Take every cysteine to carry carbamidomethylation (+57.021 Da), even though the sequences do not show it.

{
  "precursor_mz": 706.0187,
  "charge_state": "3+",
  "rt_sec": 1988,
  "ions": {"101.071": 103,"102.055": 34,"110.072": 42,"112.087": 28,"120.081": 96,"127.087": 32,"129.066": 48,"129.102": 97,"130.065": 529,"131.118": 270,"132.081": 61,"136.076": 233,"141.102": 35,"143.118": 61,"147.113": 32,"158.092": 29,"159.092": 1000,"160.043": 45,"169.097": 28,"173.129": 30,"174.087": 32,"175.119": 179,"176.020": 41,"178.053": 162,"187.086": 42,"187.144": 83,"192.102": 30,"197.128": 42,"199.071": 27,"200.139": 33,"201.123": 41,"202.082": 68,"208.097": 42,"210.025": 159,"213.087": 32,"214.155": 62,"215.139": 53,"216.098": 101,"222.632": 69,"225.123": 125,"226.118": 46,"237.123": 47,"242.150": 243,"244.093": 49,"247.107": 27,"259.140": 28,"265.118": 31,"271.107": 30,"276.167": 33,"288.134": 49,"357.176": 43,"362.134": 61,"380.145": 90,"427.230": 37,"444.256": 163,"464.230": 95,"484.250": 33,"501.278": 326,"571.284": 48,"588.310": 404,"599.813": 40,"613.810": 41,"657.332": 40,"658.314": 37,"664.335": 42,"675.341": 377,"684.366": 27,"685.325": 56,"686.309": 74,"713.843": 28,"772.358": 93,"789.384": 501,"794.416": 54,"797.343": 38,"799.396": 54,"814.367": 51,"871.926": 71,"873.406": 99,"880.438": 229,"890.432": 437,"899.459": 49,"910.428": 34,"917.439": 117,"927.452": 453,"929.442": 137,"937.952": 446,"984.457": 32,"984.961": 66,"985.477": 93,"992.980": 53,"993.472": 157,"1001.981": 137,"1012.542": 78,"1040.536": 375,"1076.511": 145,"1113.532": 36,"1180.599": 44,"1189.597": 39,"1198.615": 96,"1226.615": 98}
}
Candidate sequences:
  IQDGDRIEIWTNSSGPATR (confident, 98%)
Cleavages seen: 15 of 18
Peak labels:
y1: 175.12
y2: 276.17
y4: 444.26
y4^2+: 222.63
y5: 501.28
y6: 588.31
y7: 675.34
y8: 789.38
y9: 890.43
y10: 1076.51
y11: 1189.60
y14^2+: 794.42
y16^2+: 880.44
y17^2+: 937.95
y18^2+: 1001.98
b2: 242.15
b3: 357.18
b6: 685.33
b8: 927.45
b8^2+: 464.23
b9: 1040.54
b10: 1226.62
b10^2+: 613.81
b11^2+: 664.34
y1-NH3: 158.09
y2-NH3: 259.14
y4-NH3: 427.23
y5-NH3: 484.25
y6-NH3: 571.28
y7-H2O: 657.33
y7-NH3: 658.31
y8-NH3: 772.36
y9-NH3: 873.41
y16-NH3^2+: 871.93
y17-NH3^2+: 929.44
y18-H2O^2+: 992.98
y18-NH3^2+: 993.47
b2-NH3: 225.12
b8-NH3: 910.43
a2: 214.16
a8: 899.46
a9: 1012.54
a10: 1198.62
int(PA-CO): 141.10
int(PA): 169.10
int(NS-CO): 174.09
int(NS): 202.08
int(TN): 216.10
int(GPA): 226.12
int(QD): 244.09
int(WT): 288.13
immonium Q: 101.07
immonium E: 102.06
immonium R-NH3: 112.09
immonium W: 159.09

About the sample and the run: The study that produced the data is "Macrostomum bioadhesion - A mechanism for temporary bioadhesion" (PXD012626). The biological material was derived from Macrostomum lignano. Cleavage enzyme: trypsin. Instrument: Q Exactive (fragmentation by HCD).